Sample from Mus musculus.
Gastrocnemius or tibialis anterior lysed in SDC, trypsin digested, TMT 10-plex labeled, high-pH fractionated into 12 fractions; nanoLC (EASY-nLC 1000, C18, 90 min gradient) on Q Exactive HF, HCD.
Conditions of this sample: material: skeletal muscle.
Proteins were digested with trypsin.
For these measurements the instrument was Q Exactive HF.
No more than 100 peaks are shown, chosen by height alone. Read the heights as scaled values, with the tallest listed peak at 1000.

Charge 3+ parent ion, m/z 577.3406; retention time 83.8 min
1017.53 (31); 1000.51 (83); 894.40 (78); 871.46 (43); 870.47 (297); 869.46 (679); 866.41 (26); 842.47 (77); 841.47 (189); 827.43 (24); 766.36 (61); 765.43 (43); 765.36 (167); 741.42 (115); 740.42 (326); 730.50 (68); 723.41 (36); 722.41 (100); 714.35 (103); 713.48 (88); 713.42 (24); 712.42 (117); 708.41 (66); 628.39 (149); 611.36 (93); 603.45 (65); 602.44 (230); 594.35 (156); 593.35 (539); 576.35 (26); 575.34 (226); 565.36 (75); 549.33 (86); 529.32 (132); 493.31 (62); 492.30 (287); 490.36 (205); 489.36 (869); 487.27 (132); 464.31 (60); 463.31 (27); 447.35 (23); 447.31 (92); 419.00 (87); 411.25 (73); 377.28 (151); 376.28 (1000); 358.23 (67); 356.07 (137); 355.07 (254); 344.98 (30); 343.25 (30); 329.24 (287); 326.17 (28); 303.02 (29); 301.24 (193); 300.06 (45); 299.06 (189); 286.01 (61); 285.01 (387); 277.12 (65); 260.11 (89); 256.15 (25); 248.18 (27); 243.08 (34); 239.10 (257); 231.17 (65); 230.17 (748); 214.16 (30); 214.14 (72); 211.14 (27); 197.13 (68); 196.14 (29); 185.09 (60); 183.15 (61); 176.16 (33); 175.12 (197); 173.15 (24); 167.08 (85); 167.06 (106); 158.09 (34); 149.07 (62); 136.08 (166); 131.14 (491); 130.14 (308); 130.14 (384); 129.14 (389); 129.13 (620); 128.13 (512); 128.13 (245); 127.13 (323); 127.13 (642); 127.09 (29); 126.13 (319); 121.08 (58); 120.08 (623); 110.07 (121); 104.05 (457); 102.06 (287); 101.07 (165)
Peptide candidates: {"(tmt)-VYTFEMQIIK(tmt)": "very high, 99%"}
Modified residues: a TMT 6/10/11-plex tag on the N-terminus and a TMT 6/10/11-plex tag on K10
Elemental formula: C76[13C]8H134N14[15N]2O20S
Calculated mass: 1728.9890 Da
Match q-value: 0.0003
Source protein: Myosin-binding protein C, slow-type (Mybpc1, A0A571BEN1)
Residues the ladder does not order: none
Fragment matches: 376.28 -> y1, 489.36 -> y2, 602.44 -> y3, 730.50 -> y4, 329.24 -> b1, 492.30 -> b2, 593.35 -> b3, 740.42 -> b4, 869.46 -> b5, 1000.51 -> b6, 713.48 -> y4-NH3, 575.34 -> b3-H2O, 722.41 -> b4-H2O, 301.24 -> a1, 464.31 -> a2, 565.36 -> a3, 712.42 -> a4, 841.47 -> a5, 260.11 -> int. MQ, 277.12 -> int. FE, 101.07 -> imm Q, 102.06 -> imm E, 104.05 -> imm M, 120.08 -> imm F, 136.08 -> imm Y, 230.17 -> intact tag, 126.13 -> reporter ion, 127.13 -> reporter ion, 127.13 -> reporter ion, 128.13 -> reporter ion, 128.13 -> reporter ion, 129.13 -> reporter ion, 129.14 -> reporter ion, 130.14 -> reporter ion, 130.14 -> reporter ion, 131.14 -> reporter ion, 121.08 -> imm F M+1, 231.17 -> intact tag M+1, 377.28 -> y1 M+1, 490.36 -> y2 M+1, 493.31 -> b2 M+1, 576.35 -> b3-H2O M+1, 594.35 -> b3 M+1, 603.45 -> y3 M+1, 723.41 -> b4-H2O M+1, 741.42 -> b4 M+1, 842.47 -> a5 M+1, 870.47 -> b5 M+1